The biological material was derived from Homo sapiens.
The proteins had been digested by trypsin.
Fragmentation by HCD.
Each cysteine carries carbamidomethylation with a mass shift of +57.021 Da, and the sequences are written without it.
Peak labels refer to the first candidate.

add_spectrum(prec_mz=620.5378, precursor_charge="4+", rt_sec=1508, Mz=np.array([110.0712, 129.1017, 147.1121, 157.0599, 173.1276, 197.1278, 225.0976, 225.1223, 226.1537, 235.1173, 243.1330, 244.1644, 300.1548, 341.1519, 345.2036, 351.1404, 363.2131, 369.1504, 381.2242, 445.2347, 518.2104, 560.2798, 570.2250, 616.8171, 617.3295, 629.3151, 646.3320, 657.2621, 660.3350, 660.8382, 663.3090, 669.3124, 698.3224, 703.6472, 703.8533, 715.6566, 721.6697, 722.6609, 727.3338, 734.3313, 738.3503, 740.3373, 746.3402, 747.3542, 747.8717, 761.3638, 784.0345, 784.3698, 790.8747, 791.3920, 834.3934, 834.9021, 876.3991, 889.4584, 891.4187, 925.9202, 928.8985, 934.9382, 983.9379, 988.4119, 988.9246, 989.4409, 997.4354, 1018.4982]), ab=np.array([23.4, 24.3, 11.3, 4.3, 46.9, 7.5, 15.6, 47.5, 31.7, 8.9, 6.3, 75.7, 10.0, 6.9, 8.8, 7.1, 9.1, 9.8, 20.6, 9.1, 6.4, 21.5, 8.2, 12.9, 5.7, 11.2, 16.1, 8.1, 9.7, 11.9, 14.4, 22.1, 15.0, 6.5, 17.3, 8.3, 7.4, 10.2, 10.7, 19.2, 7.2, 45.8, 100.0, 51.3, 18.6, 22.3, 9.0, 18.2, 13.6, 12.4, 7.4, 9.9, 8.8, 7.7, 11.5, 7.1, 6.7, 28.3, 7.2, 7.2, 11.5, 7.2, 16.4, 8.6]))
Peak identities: 147.1121: y1+; 244.1644: y2+; 381.2242: y3+; 646.3320: y5+; 761.3638: y6+; 889.4584: y7+; 445.2347: y7++; 1018.4982: y8+; 560.2798: y9++; 616.8171: y10++; 660.3350: y11++; 703.8533: y12++; 790.8747: y14++; 834.3934: y15++; 891.4187: y16++; 934.9382: y17++; 669.3124: y18+++; 727.3338: y20+++; 746.3402: y21+++; 784.0345: y22+++; 243.1330: b2+; 300.1548: b3+; 129.1017: y1-H2O+; 226.1537: y2-H2O+; 363.2131: y3-H2O+; 629.3151: y5-NH3+; 925.9202: y17-H2O++; 225.1223: b2-H2O+; 225.0976: SH internal; 235.1173: HP internal; 369.1504: GSSH internal; 518.2104: DQHH internal; 110.0712: imm. H; 660.8382: y11++ isotope; 784.3698: y22+++ isotope; 834.9021: y15++ isotope
Potential peptides:
  (ac)-SLGSSHSNSSSSSLTEKDQHHPK: high
Explained intensity: 64%; From protein: Protein FAM76B (FAM76B, Q5HYJ3); Protein positions: 148-170; Taxon: Homo sapiens; Neutral mass: 2478.122 Da; Residues whose order the peaks leave open: Q19-H20